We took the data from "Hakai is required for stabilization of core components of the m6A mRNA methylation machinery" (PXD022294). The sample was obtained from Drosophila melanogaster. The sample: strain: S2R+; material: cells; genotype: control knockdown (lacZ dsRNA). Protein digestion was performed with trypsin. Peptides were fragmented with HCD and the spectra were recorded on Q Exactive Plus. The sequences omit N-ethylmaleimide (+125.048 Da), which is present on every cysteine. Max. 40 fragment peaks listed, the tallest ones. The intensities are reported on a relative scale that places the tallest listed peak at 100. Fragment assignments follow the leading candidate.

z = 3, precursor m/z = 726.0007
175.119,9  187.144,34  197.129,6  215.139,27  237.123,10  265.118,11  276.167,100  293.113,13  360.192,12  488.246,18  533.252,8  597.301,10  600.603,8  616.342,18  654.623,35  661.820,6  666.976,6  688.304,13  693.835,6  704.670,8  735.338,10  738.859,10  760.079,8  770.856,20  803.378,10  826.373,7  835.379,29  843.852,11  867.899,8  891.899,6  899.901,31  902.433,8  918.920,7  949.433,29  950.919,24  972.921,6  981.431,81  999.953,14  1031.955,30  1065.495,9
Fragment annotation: y1 +R = 175.119 | y2 +T = 276.167 | y4 +PD = 488.246 | y5 +K = 616.342 | y8 +GND = 902.433 | y9 +Y = 1065.495 | y9(2+) = 533.252 | y10(2+) +K = 597.301 | y11(2+) +E = 661.820 | y12(2+) +M[Oxidation] = 735.338 | y13(2+) +A = 770.856 | y14(2+) +E = 835.379 | y15(2+) +E = 899.901 | y16(2+) +Y = 981.431 | y16(3+) = 654.623 | y17(2+) +T = 1031.955 | y17(3+) = 688.304 | b2 +IT = 215.139 | b16(2+) = 950.919 | y13-CH4SO(2+) = 738.859 | y14-CH4SO(2+) = 803.378 | y14-H2O(2+) = 826.373 | y15-CH4SO(2+) = 867.899 | y16-CH4SO(2+) = 949.433 | y16-NH3(2+) = 972.921 | y17-CH4SO(2+) = 999.953 | b2-H2O = 197.129 | b3-H2O = 360.192 | a2 = 187.144 | parent-CH4SO(3+) = 704.670 | int. TY-CO = 237.123 | int. TY = 265.118 | int. YE = 293.113
Suggested sequence: ITYEEAM[Oxidation]EKYGNDKPDTR
Certainty: 99%
Also possible: none
PTMs: oxidation on M7; Chemical formula: C92H142N24O35S; Calculated monoisotopic mass: 2174.9790 Da; Intensity explained: 93%; Cleavages seen: 14 of 17; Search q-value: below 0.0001; Protein: Aspartyl-tRNA synthetase, mitochondrial, isoform D (AspRS-m, M9PDL2); Residues: 731-748; Species: Drosophila melanogaster; Neutral mass: 2174.980 Da; Stretches of unproven order: G11-D13, P15-D16